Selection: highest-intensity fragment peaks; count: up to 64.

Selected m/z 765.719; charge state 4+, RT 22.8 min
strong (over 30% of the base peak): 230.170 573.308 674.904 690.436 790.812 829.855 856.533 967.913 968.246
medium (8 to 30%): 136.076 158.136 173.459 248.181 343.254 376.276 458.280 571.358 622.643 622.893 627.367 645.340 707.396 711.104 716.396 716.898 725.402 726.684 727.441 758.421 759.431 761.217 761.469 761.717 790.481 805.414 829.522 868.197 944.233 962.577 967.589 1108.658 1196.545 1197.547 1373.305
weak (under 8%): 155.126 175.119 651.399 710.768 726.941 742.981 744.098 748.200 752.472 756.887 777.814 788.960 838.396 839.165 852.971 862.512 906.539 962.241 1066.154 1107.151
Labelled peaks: 376.28: y1 +K(tmt), 690.44: y5, 674.90: y8^2 +K(tmt)WD, 788.96: y10^2 +ID, 967.59: y11^2 +K(tmt), 710.77: y13^3 +PV, 829.86: y14^3 +K(tmt), 622.64: y14^4, 868.20: y15^3 +D, 651.40: y15^4, 906.54: y16^3 +D, 343.25: b1 +(tmt)-I, 458.28: b2 +D, 573.31: b3 +D, 856.53: b9^2, 571.36: b9^3, 752.47: b11^3 +K(tmt)W, 790.81: b12^3 +D, 862.51: b15^3 +GSA, 761.22: precursor-H2O^4, 761.47: precursor-NH3^4, 716.40: internal K(tmt)WDG, 230.17: whole tag, 622.89: y14^4 13C, 711.10: y13^3 13C, 761.72: precursor-NH3^4 13C
Sequences that fit:
- (tmt)-IDDK(tmt)PVK(tmt)IDK(tmt)WDGSAVK(tmt) (99%)
PTMs: a TMT 6/10/11-plex tag on the N-terminus, a TMT 6/10/11-plex tag on K4, a TMT 6/10/11-plex tag on K7, a TMT 6/10/11-plex tag on K10 and a TMT 6/10/11-plex tag on K17 | Chemical formula: C126[13C]20H240N27[15N]5O37 | Theoretical neutral mass: 3058.8405 Da | Cleavages seen: 11 of 16 | Protein: Signal peptidase complex subunit 2 (SPCS2, Q15005) | Protein positions: 41-57 | Taxon: Homo sapiens | Stretches of unproven order: P5-V6, I8-D9, K10-W11, G13-A15

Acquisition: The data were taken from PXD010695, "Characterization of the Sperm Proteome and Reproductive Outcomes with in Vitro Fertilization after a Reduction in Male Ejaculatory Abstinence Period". The sample analysed here came from Homo sapiens. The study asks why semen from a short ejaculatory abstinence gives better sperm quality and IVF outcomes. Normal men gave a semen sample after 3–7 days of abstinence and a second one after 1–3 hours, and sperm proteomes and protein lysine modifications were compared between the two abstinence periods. Sample conditions: material: sperm from semen; clinical group: normal. The digesting enzyme was trypsin. Spectra were recorded on Orbitrap Fusion using HCD fragmentation.